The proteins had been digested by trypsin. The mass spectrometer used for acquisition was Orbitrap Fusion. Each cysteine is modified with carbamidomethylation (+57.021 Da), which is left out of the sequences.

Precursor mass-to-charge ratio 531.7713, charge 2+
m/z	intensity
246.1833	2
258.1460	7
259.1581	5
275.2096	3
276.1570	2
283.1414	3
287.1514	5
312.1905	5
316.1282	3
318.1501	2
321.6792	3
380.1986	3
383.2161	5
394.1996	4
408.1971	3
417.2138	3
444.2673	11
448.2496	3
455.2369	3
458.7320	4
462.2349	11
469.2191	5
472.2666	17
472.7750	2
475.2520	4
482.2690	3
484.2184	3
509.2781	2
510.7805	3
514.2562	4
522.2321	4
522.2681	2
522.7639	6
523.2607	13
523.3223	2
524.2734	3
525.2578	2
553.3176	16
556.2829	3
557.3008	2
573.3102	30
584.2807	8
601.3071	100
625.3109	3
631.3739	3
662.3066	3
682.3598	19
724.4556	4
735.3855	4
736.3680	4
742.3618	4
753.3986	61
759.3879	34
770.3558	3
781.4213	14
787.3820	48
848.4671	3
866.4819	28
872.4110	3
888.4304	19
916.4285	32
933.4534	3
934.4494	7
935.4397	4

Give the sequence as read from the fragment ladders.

The neutral mass calculated from the precursor m/z 531.7713 and charge 2+ is 1061.528 Da.

y-ion series, C-terminus onward, starting at 19.018 (water plus a proton):
y2 276.1570: +257.1392 = tentatively E + K, or R + T, order unknown
y3 462.2349: +186.0779 = W
y5 662.3066: +200.0717 = tentatively A + E, order unknown
Intact peptide (MH+) less the final y ion: 400.23 = an unresolved gap

b fragments, read from the N-terminus, starting with one proton (1.007):
b? 472.2666: +471.2593 = an unresolved gap
b? 601.3071: +129.0405 = E
b? 787.3820: +186.0749 = W
b? 916.4285: +129.0465 = E
(MH+ - H2O) less the final b ion: 128.10 = K

Joining the ladders at b 472.2666 and y 662.3066: 71.03 = A

That gives {400.23}AEWEK; these steps do not settle the rest.

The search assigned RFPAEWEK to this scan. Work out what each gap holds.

400.23 = RFP (calculated 400.222)
Peptide mass: 1061.529 Da (calculated).

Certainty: 0.99
Peak identities: 276.1570 y2 | 462.2349 y3 | 662.3066 y5 | 472.2666 b4 | 601.3071 b5 | 787.3820 b6 | 394.1996 b6++ | 916.4285 b7 | 258.1460 y2-H2O | 888.4304 y7-H2O | 287.1514 b2-NH3 | 383.2161 b3-H2O | 455.2369 b4-NH3 | 584.2807 b5-NH3 | 770.3558 b6-NH3 | 573.3102 a5 | 759.3879 a6 | 522.7639 precursor-H2O++ | 523.2607 precursor-NH3++ | 316.1282 int. EW | 484.2184 int. PAEW